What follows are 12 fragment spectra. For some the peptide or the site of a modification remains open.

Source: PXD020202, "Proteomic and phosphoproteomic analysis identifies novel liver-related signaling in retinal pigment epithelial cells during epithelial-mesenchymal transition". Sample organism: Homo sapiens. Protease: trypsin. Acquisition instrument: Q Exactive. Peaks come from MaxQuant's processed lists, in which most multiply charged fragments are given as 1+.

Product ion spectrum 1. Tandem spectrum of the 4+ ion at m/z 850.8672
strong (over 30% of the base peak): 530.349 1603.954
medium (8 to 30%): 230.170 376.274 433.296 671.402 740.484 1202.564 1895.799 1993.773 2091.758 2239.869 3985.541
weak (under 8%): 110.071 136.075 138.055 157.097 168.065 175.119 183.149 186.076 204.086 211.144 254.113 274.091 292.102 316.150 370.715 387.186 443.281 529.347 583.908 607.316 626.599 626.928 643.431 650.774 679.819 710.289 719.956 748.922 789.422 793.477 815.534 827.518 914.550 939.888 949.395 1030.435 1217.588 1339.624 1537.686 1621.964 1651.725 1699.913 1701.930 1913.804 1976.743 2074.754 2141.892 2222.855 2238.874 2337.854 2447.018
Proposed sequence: [+229.1629]-GRLDS[+79.9663]SEMDHS[+79.9663]ENEDYTMSSPLPGK[+229.1629]
Conf.: 90%
Other candidates: [+229.1629]-GRLDSS[+79.9663]EMDHS[+79.9663]ENEDYTMSSPLPGK[+229.1629] - 5%
Peaks accounted for for the leading candidate:
- 110.071: imm H
- 136.075: imm Y
- 183.149: PL-CO internal
- 211.144: PL internal
- 230.170: intact tag
- 370.715: b5-H3PO4²⁺
- 376.274: y1
- 433.296: y2
- 530.349: y3
- 643.431: y4
- 650.774: b9²⁺
- 671.402: b4
- 740.484: y5
- 827.518: y6
- 914.550: y7
- 1202.564: b9-H3PO4
- 1339.624: b10-H3PO4
- 1993.773: b15-H3PO4
- 2091.758: b15
- 2337.854: b17-H2O

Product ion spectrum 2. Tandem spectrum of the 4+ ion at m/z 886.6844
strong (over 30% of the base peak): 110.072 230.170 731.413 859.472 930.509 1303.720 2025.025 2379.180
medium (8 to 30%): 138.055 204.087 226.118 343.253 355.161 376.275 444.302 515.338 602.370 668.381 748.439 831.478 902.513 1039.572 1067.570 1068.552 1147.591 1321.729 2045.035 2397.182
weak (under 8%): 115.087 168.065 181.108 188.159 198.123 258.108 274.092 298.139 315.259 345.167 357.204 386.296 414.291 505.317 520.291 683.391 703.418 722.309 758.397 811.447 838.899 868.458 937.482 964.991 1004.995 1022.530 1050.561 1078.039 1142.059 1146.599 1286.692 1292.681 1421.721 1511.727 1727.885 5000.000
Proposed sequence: [+229.1629]-LTASEQAHPQEPAESAHEPRLS[+79.9663]AEYEK[+229.1629]
Conf.: 95%
Other candidates: [+229.1629]-LTASEQAHPQEPAES[+79.9663]AHEPRLSAEYEK[+229.1629] - 5%
Peaks accounted for for the leading candidate:
- 110.072: imm H
- 198.123: PQ-CO internal
- 226.118: PQ internal
- 230.170: intact tag
- 258.108: EQ internal
- 298.139: EPA internal
- 315.259: a1
- 343.253: b1
- 355.161: PQE internal
- 376.275: y1
- 444.302: b2
- 505.317: y2
- 515.338: b3
- 602.370: b4
- 668.381: y3
- 703.418: a5
- 731.413: b5
- 831.478: a6
- 859.472: b6
- 868.458: y5
- 902.513: a7
- 930.509: b7
- 937.482: y6-H3PO4
- 1039.572: a8
- 1067.570: b8
- 1146.599: b9-H2O
- 1147.591: b9-NH3
- 1292.681: b10
- 1303.720: y9-H3PO4
- 1421.721: b11
- 1727.885: y13-H3PO4
- 2025.025: y16-H3PO4

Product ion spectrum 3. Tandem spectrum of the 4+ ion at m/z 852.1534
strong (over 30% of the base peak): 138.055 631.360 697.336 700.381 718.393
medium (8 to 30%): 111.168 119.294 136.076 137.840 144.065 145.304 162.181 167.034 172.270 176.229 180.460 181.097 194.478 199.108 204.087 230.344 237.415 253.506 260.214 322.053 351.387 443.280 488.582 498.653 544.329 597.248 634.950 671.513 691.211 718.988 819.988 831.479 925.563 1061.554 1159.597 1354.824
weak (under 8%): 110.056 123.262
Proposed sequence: [+229.1629]-NSLSSLPTY[+79.9663]STGGAEPTTSSPGGHLPSHGSGR
Conf.: 15%
Other candidates: [+229.1629]-NSLSSLPTYSTGGAEPTTSS[+79.9663]PGGHLPSHGSGR - 15%; [+229.1629]-NSLSSLPTYSTGGAEPTTS[+79.9663]SPGGHLPSHGSGR - 5%; [+229.1629]-NSLSSLPTYS[+79.9663]TGGAEPTTSSPGGHLPSHGSGR - 5%
Peaks accounted for for the leading candidate:
- 136.076: imm Y
- 544.329: b3
- 631.360: b4
- 697.336: y7
- 700.381: b5-H2O
- 718.393: b5
- 831.479: b6

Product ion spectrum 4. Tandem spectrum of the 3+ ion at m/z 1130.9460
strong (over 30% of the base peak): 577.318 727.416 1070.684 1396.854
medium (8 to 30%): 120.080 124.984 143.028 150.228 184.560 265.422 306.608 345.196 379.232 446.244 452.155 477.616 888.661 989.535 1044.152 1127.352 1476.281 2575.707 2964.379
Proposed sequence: [+229.1629]-DTPALFNFTTQELSSNPPLATILIPPHAR
Conf.: 60%
Peaks accounted for:
- 120.080: imm F
- 345.196: b1
- 379.232: PPLA internal
- 446.244: b2
- 577.318: y5
- 727.416: b5

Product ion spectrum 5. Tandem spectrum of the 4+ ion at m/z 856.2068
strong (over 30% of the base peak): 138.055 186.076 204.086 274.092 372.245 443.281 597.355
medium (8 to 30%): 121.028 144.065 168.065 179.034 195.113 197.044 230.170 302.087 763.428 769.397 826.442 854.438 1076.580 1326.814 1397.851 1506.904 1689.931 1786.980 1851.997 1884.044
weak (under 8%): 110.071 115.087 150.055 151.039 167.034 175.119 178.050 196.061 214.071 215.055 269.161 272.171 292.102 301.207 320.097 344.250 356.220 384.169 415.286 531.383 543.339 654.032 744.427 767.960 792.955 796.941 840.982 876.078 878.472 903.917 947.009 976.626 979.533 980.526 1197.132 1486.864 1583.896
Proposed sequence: [+229.1629]-VSK[+229.1629]PSQLQAHTPASQQTPPLPPYAS[+79.9663]PR
Conf.: 90%
Peaks accounted for:
- 110.071: imm H
- 175.119: y1
- 230.170: intact tag
- 272.171: y2
- 543.339: b6²⁺
- 767.960: b10²⁺
- 769.397: y7-H3PO4
- 979.533: y9-H3PO4
- 1076.580: y10-H3PO4
- 1326.814: b8
- 1397.851: b9

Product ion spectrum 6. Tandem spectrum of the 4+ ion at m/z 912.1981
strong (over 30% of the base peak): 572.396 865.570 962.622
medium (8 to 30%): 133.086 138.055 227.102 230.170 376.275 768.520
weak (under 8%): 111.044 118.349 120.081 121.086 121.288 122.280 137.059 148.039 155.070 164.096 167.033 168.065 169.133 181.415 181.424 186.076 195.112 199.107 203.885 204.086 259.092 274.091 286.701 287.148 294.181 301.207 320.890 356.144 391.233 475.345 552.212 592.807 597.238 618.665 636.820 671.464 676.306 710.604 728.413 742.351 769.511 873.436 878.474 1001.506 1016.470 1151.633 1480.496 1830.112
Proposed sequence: [+229.1629]-C[+57.0215]RQSVNVESILGNS[+79.9663]C[+57.0215]DPEEEAPPPVPVK[+229.1629]
Conf.: 40%
Other candidates: [+229.1629]-C[+57.0215]RQS[+79.9663]VNVESILGNSC[+57.0215]DPEEEAPPPVPVK[+229.1629] - 25%; [+229.1629]-C[+57.0215]RQSVNVES[+79.9663]ILGNSC[+57.0215]DPEEEAPPPVPVK[+229.1629] - 20%
Peaks accounted for for the leading candidate:
- 195.112: PP internal
- 199.107: PE-CO internal
- 227.102: PE internal
- 230.170: intact tag
- 259.092: EE internal
- 286.701: y3²⁺
- 294.181: PPV internal
- 356.144: PEE internal
- 376.275: y1
- 391.233: PPPV internal
- 475.345: y2
- 572.396: y3
- 592.807: b8-H2O²⁺
- 636.820: b9-NH3²⁺
- 671.464: y4
- 768.520: y5
- 865.570: y6
- 962.622: y7

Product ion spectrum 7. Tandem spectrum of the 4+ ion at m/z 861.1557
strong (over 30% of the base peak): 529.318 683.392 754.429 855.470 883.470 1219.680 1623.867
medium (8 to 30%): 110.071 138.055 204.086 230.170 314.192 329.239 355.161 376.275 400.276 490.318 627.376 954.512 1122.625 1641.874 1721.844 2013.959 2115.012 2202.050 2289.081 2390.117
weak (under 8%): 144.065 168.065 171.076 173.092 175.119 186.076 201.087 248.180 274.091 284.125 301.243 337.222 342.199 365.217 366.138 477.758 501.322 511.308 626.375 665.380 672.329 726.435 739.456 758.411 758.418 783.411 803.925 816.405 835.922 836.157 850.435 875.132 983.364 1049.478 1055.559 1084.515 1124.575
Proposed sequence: [+229.1629]-VAEPGAEATS[+79.9663]STGEESGSEHPPAVPMHNK[+229.1629]
Conf.: 30%
Other candidates: [+229.1629]-VAEPGAEATSSTGEES[+79.9663]GSEHPPAVPMHNK[+229.1629] - 20%; [+229.1629]-VAEPGAEATSST[+79.9663]GEESGSEHPPAVPMHNK[+229.1629] - 15%; [+229.1629]-VAEPGAEATSS[+79.9663]TGEESGSEHPPAVPMHNK[+229.1629] - 15%
Peaks accounted for for the leading candidate:
- 110.071: imm H
- 173.092: AT internal
- 201.087: AE internal
- 230.170: intact tag
- 284.125: EPG internal
- 301.243: a1
- 314.192: y3²⁺
- 329.239: b1
- 355.161: AEPG internal
- 365.217: PPAV internal
- 376.275: y1
- 400.276: b2
- 490.318: y2
- 501.322: a3
- 511.308: b3-H2O
- 529.318: b3
- 626.375: b4
- 627.376: y3
- 665.380: b5-H2O
- 683.392: b5
- 726.435: a6
- 754.429: b6
- 758.418: y4
- 855.470: y5
- 883.470: b7
- 954.512: b8
- 1055.559: b9
- 1122.625: y8
- 1124.575: b10-H3PO4
- 1219.680: y9
- 2013.959: y17-H2O
- 2115.012: y18-H2O
- 2202.050: y19-H2O
- 2289.081: y20-H3PO4

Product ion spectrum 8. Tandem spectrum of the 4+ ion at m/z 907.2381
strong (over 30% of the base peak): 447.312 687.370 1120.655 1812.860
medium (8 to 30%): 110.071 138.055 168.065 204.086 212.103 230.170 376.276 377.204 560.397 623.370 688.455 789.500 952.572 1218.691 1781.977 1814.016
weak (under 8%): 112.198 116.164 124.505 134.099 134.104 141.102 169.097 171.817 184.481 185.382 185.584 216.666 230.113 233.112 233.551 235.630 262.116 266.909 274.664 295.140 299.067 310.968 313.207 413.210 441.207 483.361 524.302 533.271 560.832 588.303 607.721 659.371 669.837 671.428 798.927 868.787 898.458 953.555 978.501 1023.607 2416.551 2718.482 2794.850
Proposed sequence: [+229.1629]-M[+15.9949]PNVPNTQPAIM[+15.9949]K[+229.1629]PTEEHPAYTQIAK[+229.1629]
Conf.: 90%
Peaks accounted for:
- 110.071: imm H
- 230.170: intact tag
- 376.276: y1
- 377.204: b1
- 441.207: PNTQ internal
- 447.312: y2
- 524.302: b3-CH4SO
- 560.397: y3
- 560.832: y8²⁺
- 588.303: b3
- 623.370: b4-CH4SO
- 659.371: a4
- 671.428: y4-NH3
- 687.370: b4
- 688.455: y4
- 789.500: y5
- 898.458: b6
- 952.572: y6
- 1023.607: y7
- 1120.655: y8

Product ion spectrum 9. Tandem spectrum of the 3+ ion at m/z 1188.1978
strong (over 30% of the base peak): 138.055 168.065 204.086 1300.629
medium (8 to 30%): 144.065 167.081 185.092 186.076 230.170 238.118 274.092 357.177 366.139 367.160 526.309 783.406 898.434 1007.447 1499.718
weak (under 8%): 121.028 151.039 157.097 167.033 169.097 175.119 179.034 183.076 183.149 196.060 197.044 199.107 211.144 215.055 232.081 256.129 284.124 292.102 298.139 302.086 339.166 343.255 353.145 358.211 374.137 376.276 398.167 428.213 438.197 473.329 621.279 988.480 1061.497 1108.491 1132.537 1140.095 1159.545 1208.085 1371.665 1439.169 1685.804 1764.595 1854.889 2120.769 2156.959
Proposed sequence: [+42.0106]-SAPSATPIFAPGENC[+57.0215]S[+79.9663]PAWGAAPAAYDAADTHLR
Conf.: 80%
Other candidates: [+42.0106]-SAPSAT[+79.9663]PIFAPGENC[+57.0215]SPAWGAAPAAYDAADTHLR - 5%
Peaks accounted for for the leading candidate:
- 175.119: y1
- 183.076: b2-H2O
- 238.118: APS-H2O internal
- 256.129: APS internal
- 284.124: PGE internal
- 298.139: b3
- 357.177: PSAT internal
- 358.211: PIF internal
- 367.160: b4-H2O
- 398.167: PGEN internal
- 438.197: b5-H2O
- 526.309: y4
- 783.406: y7
- 898.434: y8
- 1061.497: y9
- 1132.537: y10
- 1300.629: y12
- 1371.665: y13
- 1499.718: y15
- 1685.804: y16

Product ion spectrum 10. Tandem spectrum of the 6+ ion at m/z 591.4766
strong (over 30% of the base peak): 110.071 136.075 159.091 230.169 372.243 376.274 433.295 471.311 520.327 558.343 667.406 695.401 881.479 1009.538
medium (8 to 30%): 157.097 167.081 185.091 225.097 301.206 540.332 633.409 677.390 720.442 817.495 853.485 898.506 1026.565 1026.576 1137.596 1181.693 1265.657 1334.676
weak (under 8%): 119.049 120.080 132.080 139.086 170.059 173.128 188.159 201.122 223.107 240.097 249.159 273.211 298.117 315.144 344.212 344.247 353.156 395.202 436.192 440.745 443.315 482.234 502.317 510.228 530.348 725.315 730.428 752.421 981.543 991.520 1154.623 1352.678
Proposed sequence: [+229.1629]-AAVSHWQQQSYLDSGIHSGATTTAPSLSGK[+229.1629]
Conf.: 99%
Peaks accounted for:
- 110.071: imm H
- 136.075: imm Y
- 157.097: PS-CO internal
- 159.091: imm W
- 167.081: PS-H2O internal
- 173.128: SL-CO internal
- 185.091: PS internal
- 201.122: SL internal
- 225.097: SH internal
- 230.169: intact tag
- 273.211: a1
- 301.206: b1
- 315.144: WQ internal
- 344.247: a2
- 353.156: HSGA internal
- 372.243: b2
- 376.274: y1
- 395.202: AVSH internal
- 433.295: y2
- 443.315: a3
- 471.311: b3
- 502.317: y3-H2O
- 520.327: y3
- 530.348: a4
- 540.332: b4-H2O
- 558.343: b4
- 633.409: y4
- 667.406: a5
- 677.390: b5-H2O
- 695.401: b5
- 720.442: y5
- 817.495: y6
- 853.485: a6
- 881.479: b6
- 981.543: a7
- 991.520: b7-H2O
- 1009.538: b7
- 1137.596: b8
- 1265.657: b9
- 1334.676: b10-H2O
- 1352.678: b10

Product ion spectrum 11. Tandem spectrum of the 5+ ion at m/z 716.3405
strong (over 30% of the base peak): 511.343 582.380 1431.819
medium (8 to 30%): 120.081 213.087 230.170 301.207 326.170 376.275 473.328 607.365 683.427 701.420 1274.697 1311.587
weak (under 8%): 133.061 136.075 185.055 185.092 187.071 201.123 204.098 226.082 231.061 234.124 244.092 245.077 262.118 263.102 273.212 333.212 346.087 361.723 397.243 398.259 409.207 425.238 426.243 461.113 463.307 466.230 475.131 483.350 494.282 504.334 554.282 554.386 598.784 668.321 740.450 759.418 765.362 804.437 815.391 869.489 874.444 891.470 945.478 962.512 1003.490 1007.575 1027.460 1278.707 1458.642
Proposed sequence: [+229.1629]-APLATGEDDDDEVPDLVENFDEASK[+229.1629]NEAN
Conf.: 90%
Peaks accounted for:
- 120.081: imm F
- 133.061: y1
- 187.071: y2-NH3
- 204.098: y2
- 230.170: intact tag
- 273.212: a1
- 301.207: b1
- 326.170: EVP internal
- 346.087: DDD internal
- 398.259: b2
- 425.238: VPDL internal
- 461.113: DDDD internal
- 475.131: EDDD internal
- 483.350: a3
- 511.343: b3
- 554.282: PDLVE internal
- 554.386: a4
- 582.380: b4
- 668.321: y10-H2O²⁺
- 683.427: b5
- 740.450: b6
- 804.437: y5
- 869.489: b7
- 874.444: y6-NH3
- 891.470: y6
- 945.478: y7-NH3
- 962.512: y7
- 1311.587: b11-H2O
- 1458.642: b12

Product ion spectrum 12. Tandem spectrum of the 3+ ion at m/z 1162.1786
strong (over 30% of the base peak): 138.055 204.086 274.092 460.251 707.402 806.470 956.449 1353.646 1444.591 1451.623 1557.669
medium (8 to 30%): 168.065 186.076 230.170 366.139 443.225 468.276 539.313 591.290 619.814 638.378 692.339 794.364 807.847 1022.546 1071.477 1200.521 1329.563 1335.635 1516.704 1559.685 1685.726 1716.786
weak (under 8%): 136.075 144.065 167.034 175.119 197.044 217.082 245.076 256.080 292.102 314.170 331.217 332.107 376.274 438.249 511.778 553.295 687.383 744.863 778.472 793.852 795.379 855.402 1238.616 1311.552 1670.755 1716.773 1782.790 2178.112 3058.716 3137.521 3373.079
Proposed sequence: [+229.1629]-THAVS[+79.9663]VSETDDYAEIIDEEDTYTMPSTR
Conf.: 75%
Other candidates: [+229.1629]-THAVSVS[+79.9663]ETDDYAEIIDEEDTYTMPSTR - 20%
Peaks accounted for for the leading candidate:
- 136.075: imm Y
- 175.119: y1
- 217.082: SE internal
- 230.170: intact tag
- 245.076: DE internal
- 314.170: AEI internal
- 331.217: b1
- 332.107: TDD internal
- 443.225: y4-NH3
- 460.251: y4
- 468.276: b2
- 511.778: b8-H3PO4²⁺
- 539.313: b3
- 591.290: y5
- 619.814: b10-H3PO4²⁺
- 638.378: b4
- 692.339: y6
- 707.402: b5-H3PO4
- 806.470: b6-H3PO4
- 807.847: b12²⁺
- 855.402: y7
- 956.449: y8
- 1022.546: b8-H3PO4
- 1071.477: y9
- 1200.521: y10
- 1238.616: b10-H3PO4
- 1311.552: y11-H2O
- 1329.563: y11
- 1353.646: b11-H3PO4
- 1444.591: y12
- 1451.623: b11
- 1516.704: b12-H3PO4
- 1557.669: y13
- 1670.755: y14
- 1685.726: b13
- 1716.786: b14-H3PO4